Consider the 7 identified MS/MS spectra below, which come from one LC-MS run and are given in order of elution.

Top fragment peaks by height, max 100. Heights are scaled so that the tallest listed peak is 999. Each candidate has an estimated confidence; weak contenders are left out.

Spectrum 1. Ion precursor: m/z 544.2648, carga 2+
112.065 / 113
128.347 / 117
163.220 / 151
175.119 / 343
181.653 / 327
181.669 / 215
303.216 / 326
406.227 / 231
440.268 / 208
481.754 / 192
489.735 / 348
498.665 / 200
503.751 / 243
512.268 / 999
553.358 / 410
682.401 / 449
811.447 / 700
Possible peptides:
#1 M(+15.99)EEELHKR: 0.99
Modifications: oxidation on M1
Error: +2.1 ppm
Species: Mycobacterium tuberculosis
Fragment annotation: 512.268: precursor-CH4SO++ | 811.447: y6 | 682.401: y5 | 553.358: y4 | 175.119: y1 | 303.216: y2 | 406.227: y6++ | 440.268: y3

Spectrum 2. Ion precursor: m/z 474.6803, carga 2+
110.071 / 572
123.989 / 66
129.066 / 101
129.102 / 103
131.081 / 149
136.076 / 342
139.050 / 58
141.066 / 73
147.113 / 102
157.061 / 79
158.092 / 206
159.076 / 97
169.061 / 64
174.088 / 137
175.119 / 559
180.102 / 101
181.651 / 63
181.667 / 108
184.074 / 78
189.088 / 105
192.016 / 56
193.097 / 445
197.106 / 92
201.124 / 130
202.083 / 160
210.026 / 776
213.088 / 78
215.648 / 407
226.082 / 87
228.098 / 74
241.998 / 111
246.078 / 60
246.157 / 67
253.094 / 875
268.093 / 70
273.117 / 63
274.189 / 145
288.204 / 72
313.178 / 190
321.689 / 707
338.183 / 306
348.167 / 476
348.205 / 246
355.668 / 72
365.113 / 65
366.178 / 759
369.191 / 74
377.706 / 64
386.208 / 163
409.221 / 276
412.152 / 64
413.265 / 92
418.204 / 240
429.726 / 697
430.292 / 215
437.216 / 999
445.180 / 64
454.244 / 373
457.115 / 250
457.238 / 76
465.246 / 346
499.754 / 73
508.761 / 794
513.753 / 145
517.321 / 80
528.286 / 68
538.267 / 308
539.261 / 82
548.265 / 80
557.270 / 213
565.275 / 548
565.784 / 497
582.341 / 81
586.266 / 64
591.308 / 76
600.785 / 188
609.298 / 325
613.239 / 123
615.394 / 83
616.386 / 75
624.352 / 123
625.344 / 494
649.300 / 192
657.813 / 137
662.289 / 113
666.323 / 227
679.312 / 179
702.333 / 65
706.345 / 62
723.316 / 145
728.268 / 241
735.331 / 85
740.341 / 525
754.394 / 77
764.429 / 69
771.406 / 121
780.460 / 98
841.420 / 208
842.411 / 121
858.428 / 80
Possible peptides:
#1 GYDC(+57.02)DYR: 0.90
Modifications: carbamidomethylation on C4
Error: +1.8 ppm
Species: Mycobacterium tuberculosis
Fragment annotation: 175.119: y1 | 193.097: a2 | 136.076: immonium Y | 338.183: y2 | 728.268: y5 | 158.092: y1-NH3 | 613.239: y4

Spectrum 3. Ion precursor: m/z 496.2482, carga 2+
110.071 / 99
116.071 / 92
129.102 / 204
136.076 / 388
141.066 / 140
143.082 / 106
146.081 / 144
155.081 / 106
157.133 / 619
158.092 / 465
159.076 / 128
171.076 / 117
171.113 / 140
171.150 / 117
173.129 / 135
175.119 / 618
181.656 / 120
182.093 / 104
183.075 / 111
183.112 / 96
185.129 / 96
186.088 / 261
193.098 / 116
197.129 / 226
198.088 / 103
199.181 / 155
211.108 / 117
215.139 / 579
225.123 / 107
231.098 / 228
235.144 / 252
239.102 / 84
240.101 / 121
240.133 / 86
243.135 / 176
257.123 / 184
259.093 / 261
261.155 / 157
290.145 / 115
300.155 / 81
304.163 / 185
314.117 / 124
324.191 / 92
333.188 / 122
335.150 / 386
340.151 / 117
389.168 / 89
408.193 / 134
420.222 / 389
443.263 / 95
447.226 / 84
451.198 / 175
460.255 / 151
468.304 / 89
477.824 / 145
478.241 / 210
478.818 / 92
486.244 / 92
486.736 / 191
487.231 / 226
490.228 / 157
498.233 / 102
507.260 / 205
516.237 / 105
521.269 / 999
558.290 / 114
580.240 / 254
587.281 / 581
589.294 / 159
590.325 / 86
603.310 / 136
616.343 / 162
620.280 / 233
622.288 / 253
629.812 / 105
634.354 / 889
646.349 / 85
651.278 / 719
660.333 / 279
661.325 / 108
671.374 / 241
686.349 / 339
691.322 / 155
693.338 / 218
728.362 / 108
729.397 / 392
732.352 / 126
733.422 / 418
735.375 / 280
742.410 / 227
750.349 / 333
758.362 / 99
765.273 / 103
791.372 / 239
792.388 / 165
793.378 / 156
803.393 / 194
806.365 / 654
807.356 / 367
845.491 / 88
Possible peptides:
#1 NAALDVM(+15.99)NK: 0.90
Modifications: oxidation on M7
Error: +1.4 ppm
Species: Mycobacterium tuberculosis
Fragment annotation: 158.092: a2 | 735.375: y6 | 186.088: b2 | 622.288: y5 | 671.374: y6-CH4SO | 742.410: y7-CH4SO | 507.260: y4 | 129.102: y1-H2O | 257.123: b3 | 261.155: y2 | 490.228: y4-NH3 | 408.193: y3 | 240.101: b3-NH3 | 558.290: y5-CH4SO | 443.263: y4-CH4SO
Apparently also in the isolation window: ELVAEM(+15.99)ER, charge 2, m/z 496.74; its peaks: 175.119: y1 | 243.135: b2 | 304.163: y2 | 451.198: y3 | 580.240: y4 | 651.278: y5 | 750.349: y6

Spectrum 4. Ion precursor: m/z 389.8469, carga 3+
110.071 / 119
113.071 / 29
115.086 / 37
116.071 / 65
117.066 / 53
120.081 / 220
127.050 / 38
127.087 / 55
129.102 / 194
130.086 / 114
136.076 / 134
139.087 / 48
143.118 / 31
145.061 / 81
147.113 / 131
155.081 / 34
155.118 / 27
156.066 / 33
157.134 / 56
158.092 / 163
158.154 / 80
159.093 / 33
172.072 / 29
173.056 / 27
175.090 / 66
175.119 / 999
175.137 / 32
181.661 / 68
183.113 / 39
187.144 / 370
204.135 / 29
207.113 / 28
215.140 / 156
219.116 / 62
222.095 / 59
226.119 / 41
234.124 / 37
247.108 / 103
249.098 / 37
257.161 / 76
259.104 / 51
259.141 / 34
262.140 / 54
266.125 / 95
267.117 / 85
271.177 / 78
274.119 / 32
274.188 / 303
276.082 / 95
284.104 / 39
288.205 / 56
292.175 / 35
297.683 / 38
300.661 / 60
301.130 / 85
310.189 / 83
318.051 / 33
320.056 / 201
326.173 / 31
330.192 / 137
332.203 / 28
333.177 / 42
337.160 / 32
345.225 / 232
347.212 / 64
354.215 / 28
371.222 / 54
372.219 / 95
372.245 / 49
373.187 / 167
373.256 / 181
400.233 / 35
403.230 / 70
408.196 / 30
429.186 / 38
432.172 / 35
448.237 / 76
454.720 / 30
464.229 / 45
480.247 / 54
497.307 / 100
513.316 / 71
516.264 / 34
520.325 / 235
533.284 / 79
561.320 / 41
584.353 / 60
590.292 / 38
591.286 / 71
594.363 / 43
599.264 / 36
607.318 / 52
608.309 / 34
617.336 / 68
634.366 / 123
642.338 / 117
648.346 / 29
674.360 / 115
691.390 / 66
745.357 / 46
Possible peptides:
#1 GAMYHQFADK: 0.90
Modifications: none
Error: +0.8 ppm
Species: Mycobacterium tuberculosis
Fragment annotation: 120.081: immonium F | 129.102: y1-H2O | 373.187: y6++ | 136.076: immonium Y | 147.113: y1 | 110.071: immonium H | 130.086: y1-NH3 | 591.286: y5-NH3 | 262.140: y2 | 480.247: y4 | 745.357: y6 | 333.177: y3 | 590.292: y5-H2O | 608.309: y5 | 454.720: y7++

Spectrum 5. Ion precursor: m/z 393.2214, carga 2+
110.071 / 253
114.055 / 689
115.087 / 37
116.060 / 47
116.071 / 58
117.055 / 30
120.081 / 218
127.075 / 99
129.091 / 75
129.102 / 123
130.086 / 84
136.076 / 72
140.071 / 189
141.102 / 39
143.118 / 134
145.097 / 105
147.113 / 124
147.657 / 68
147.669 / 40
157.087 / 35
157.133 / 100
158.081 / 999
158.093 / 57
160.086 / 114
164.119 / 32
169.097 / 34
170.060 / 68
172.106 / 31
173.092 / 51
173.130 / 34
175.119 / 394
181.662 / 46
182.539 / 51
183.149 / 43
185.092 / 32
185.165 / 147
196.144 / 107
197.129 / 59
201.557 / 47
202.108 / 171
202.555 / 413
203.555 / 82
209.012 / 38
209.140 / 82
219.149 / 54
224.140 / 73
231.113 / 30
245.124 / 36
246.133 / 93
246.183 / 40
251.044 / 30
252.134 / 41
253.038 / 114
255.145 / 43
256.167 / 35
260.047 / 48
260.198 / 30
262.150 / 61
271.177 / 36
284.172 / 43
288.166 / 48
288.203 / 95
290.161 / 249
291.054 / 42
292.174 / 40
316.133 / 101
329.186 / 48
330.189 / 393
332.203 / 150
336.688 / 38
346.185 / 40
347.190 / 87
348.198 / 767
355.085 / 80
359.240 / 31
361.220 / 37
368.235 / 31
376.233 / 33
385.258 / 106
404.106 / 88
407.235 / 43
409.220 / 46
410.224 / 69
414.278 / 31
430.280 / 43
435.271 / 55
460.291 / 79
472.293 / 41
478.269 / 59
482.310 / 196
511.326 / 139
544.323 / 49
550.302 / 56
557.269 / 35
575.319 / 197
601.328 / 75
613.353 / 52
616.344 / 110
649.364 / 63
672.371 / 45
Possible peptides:
#1 TAMPPLR: 0.90
Modifications: none
Error: +2.2 ppm
Species: Mycobacterium tuberculosis
Fragment annotation: 175.119: y1 | 482.310: y4 | 385.258: y3 | 145.097: a2 | 288.203: y2 | 158.093: y1-NH3 | 613.353: y5 | 173.092: b2 | 271.177: y2-NH3 | 368.235: y3-NH3

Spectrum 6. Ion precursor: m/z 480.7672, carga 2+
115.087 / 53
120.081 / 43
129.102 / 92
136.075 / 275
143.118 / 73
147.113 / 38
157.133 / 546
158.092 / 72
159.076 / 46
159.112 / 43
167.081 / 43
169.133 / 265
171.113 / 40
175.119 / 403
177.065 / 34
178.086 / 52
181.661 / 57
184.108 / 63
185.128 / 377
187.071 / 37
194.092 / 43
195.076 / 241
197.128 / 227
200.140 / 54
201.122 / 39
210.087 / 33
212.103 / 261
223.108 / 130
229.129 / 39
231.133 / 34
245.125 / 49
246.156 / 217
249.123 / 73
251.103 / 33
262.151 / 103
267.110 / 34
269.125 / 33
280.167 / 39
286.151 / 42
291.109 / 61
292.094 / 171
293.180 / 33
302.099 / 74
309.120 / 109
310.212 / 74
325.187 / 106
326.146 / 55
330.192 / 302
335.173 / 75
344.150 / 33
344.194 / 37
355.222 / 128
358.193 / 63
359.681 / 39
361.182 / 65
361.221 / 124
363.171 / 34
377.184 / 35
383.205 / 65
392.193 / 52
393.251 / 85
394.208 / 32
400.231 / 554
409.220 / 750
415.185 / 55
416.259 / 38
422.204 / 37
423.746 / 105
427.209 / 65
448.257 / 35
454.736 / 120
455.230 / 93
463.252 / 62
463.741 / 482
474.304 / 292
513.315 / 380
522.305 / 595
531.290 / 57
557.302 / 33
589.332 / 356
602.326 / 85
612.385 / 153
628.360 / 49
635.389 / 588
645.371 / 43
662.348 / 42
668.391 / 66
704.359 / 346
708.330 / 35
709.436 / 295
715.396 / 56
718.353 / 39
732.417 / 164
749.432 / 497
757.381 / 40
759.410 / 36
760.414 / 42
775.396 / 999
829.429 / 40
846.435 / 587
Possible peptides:
#1 NPNLIYAR: 0.99
Modifications: none
Error: +1.0 ppm
Species: Mycobacterium tuberculosis
Fragment annotation: 409.220: y3 | 522.305: y4 | 635.389: y5 | 749.432: y6 | 175.119: y1 | 136.075: immonium Y | 212.103: b2 | 195.076: b2-NH3 | 246.156: y2 | 309.120: b3-NH3 | 325.187: internal PNL | 423.746: y7++ | 158.092: y1-NH3 | 184.108: a2 | 326.146: b3 | 392.193: y3-NH3 | 194.092: b2-H2O | 229.129: y2-NH3 | 422.204: b4-NH3
Apparently also in the isolation window: LAADDLVSR, charge 2, m/z 480.26; its peaks: 185.128: b2 | 262.151: y2 | 361.221: y3 | 474.304: y4 | 589.332: y5 | 704.359: y6 | 775.396: y7 | 846.435: y8

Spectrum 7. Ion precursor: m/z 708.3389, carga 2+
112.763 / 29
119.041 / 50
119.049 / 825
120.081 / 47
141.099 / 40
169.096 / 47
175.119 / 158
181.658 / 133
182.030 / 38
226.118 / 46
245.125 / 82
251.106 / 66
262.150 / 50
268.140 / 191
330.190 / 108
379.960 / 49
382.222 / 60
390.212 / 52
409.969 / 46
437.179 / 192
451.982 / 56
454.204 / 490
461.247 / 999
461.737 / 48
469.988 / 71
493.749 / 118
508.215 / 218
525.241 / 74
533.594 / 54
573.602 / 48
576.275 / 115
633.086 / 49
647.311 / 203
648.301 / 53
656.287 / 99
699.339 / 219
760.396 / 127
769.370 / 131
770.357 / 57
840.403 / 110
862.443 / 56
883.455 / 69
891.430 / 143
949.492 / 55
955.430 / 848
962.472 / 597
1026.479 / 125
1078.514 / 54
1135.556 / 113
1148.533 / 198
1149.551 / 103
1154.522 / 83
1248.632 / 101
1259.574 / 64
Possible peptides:
#1 (-17.03)-QRADAMLADAQSR: 0.99
Modifications: cyclisation to pyroglutamate on the N-terminus
Error: +0.7 ppm
Species: Mycobacterium tuberculosis
Fragment annotation: 461.247: y4 | 955.430: b9 | 962.472: y9 | 454.204: b4 | 699.339: precursor-H2O++ | 508.215: b5-NH3 | 647.311: y6 | 1148.533: y11 | 437.179: b4-NH3 | 268.140: b2 | 175.119: y1 | 891.430: y8 | 769.370: b7 | 760.396: y7 | 576.275: y5 | 840.403: b8 | 656.287: b6 | 1154.522: b11 | 245.125: y2-NH3 | 525.241: b5 | 390.212: y3 | 262.150: y2

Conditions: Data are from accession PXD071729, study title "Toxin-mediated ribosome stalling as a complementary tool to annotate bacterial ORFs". The sample material stems from Mycobacterium tuberculosis H37Rv. Protease used: trypsin. Spectra were acquired on Orbitrap Eclipse.